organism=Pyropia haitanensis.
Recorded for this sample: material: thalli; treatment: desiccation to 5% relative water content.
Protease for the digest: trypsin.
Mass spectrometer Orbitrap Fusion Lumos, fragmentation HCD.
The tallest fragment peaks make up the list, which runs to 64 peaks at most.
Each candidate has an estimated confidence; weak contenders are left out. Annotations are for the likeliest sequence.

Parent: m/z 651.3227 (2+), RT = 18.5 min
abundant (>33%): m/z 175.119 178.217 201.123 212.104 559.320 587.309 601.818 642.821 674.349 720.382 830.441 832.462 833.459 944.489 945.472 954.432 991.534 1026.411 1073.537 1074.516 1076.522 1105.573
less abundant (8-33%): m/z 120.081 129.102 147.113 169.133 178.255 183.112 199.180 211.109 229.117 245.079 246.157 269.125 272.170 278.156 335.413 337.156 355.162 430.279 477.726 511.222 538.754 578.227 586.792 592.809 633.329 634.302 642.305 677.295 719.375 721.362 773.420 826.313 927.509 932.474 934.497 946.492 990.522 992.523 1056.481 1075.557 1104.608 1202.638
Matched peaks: 175.119 is y1 +R; 246.157 is y2 +A; 430.279 is y4 +AI; 559.320 is y5 +E; 674.349 is y6 +D; 773.420 is y7 +V; 830.441 is y8 +G; 944.489 is y9 +N; 1073.537 is y10 +E; 586.792 is y11^2 +V; 229.117 is b2 +EV; 1056.481 is b10; 211.109 is b2-18; 511.222 is b5-18; 201.123 is a2; 642.305 is p-18^2
Shortlist:
1. EVENGVDEAIAR: confident
PTMs: none
Formula: C53H88N16O22
Calculated mass: 1300.6259 Da
Error: +3.8 ppm
Bond coverage: 10 of 11
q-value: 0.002
Protein match: Uncharacterized protein (I4F81_008753, A0ACC3C8N7)
Precursor neutral mass: 1300.631 Da